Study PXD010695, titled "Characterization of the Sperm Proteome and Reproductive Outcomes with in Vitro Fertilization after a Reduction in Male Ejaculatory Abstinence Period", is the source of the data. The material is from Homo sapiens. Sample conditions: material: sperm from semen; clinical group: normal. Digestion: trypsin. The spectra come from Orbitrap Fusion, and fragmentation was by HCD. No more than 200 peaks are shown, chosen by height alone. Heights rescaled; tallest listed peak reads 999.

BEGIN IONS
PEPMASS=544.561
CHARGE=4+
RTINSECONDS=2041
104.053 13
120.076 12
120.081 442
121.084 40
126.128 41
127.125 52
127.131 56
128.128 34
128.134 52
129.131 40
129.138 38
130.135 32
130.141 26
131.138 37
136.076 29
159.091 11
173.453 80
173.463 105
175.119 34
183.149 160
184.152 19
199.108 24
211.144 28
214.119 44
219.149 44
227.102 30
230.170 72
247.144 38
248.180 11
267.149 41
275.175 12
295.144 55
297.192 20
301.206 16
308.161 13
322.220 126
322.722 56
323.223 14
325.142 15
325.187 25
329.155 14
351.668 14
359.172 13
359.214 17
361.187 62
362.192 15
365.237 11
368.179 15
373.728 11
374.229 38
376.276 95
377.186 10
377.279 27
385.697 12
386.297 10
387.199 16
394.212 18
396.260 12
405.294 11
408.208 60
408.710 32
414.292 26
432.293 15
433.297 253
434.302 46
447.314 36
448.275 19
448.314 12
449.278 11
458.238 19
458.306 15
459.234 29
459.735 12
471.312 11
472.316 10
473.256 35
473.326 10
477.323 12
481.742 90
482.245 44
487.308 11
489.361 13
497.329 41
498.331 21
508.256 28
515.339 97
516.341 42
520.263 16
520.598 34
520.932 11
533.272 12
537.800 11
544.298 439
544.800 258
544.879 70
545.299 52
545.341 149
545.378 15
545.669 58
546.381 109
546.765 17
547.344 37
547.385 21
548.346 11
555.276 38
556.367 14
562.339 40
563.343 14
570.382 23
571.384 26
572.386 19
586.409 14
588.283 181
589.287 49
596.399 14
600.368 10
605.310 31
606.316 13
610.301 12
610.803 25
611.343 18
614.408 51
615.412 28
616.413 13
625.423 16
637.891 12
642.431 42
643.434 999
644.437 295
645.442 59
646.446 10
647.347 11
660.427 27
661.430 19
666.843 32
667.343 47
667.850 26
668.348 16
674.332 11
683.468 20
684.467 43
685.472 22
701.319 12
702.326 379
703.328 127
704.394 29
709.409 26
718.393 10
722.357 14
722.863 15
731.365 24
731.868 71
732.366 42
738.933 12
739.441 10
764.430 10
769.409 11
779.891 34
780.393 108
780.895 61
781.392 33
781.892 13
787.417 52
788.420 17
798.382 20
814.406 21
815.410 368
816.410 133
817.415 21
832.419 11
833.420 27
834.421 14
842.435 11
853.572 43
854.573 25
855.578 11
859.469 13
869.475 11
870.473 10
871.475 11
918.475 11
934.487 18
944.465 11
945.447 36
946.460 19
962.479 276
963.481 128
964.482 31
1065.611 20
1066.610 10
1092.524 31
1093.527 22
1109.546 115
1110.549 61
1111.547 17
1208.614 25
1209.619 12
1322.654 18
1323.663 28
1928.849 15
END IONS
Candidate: (tmt)-ENDNLFFVNPIPLGK(tmt) (secure)
Chemical formula: C96[13C]8H161N21[15N]2O27
Monoisotopic mass: 2174.2141 Da
Bonds covered: 13 of 14
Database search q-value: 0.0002
Precursor neutral mass: 2174.215 Da
Stretches of unproven order: P10-I11
Matched peaks:
- imm(F), 120.081
- imm(F) isotope, 121.084
- reporter, 126.128
- reporter, 127.125
- reporter, 127.131
- reporter, 128.128
- reporter, 128.134
- reporter, 129.131
- reporter, 129.138
- reporter, 130.135
- reporter, 130.141
- reporter, 131.138
- int PI-CO, 183.149
- int PI-CO isotope, 184.152
- int PI, 211.144
- int VN, 214.119
- int FV-CO, 219.149
- tag ion, 230.170
- int FV, 247.144
- int FF-CO, 267.149
- int FF, 295.144
- y4++, 322.220
- y4++ isotope, 322.722
- y4++ 2nd isotope, 323.223
- int NPI, 325.187
- b1, 359.214
- int FVN, 361.187
- int FVN isotope, 362.192
- y1, 376.276
- y1 isotope, 377.279
- int FFV, 394.212
- y2, 433.297
- y2 isotope, 434.302
- int FVNP, 458.238
- b2, 473.256
- int FFVN, 508.256
- y3, 546.381
- y3 isotope, 547.385
- b3, 588.283
- b3 isotope, 589.287
- y4-H2O, 625.423
- y4, 643.434
- y4 isotope, 644.437
- y4 2nd isotope, 645.442
- y4 3rd isotope, 646.446
- a4, 674.332
- b4, 702.326
- b4 isotope, 703.328
- a5, 787.417
- a5 isotope, 788.420
- b5-NH3, 798.382
- b5, 815.410
- b5 isotope, 816.410
- b5 2nd isotope, 817.415
- y6, 853.572
- y6 isotope, 854.573
- y6 2nd isotope, 855.578
- a6, 934.487
- b6-H2O, 944.465
- b6-NH3, 945.447
- b6, 962.479
- b6 isotope, 963.481
- b6 2nd isotope, 964.482
- b7-NH3, 1092.524
- b7-NH3 isotope, 1093.527
- b7, 1109.546
- b7 isotope, 1110.549
- b7 2nd isotope, 1111.547
- b8, 1208.614
- b8 isotope, 1209.619
- b9, 1322.654
- b9 isotope, 1323.663